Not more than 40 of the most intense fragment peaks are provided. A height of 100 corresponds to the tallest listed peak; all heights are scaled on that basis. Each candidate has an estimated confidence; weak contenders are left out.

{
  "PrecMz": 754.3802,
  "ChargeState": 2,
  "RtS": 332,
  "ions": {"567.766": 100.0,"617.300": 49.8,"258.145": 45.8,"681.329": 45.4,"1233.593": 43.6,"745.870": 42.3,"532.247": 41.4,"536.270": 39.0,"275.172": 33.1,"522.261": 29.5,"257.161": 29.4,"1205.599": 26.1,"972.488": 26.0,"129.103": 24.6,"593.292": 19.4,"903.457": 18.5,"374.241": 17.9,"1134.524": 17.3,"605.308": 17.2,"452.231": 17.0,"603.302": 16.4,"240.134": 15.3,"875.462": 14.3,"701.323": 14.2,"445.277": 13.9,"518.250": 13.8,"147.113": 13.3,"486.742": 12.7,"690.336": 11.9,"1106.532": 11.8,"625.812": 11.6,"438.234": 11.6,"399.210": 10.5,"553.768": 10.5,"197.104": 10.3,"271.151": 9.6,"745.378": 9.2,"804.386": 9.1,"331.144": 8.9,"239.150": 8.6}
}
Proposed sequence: [Carbamidomethyl]-GRQHGPNVC[Carbamidomethyl]AVQK [likely]
Interpreted peaks: y1-H2O at 129.10, y1 at 147.11, y2-H2O at 257.16, y2-NH3 at 258.15, b2 at 271.15, y2 at 275.17, internal VC[Carbamidomethyl]A at 331.14, y3 at 374.24, b3 at 399.21, y4 at 445.28, b8^2 at 452.23, b9^2 at 532.25, b4 at 536.27, b10^2 at 567.77, b5 at 593.29, y5 at 605.31, b11^2 at 617.30, b12^2 at 681.33, parent-H2O^2 at 745.38, parent-NH3^2 at 745.87, b7 at 804.39, a8 at 875.46, b8 at 903.46, y9 at 972.49, a10 at 1106.53, b10 at 1134.52, a11 at 1205.60, b11 at 1233.59

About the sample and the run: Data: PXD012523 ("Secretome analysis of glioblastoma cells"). The sample was taken from Homo sapiens. Sample details: strain: LN308 glioblastoma cell line; material: conditioned medium (secretome); medium: serum-free DMEM; extract: ethanol-precipitated proteins, tryptic digest. The enzyme used for digestion was trypsin. The instrument was Q Exactive, and the fragmentation method was HCD.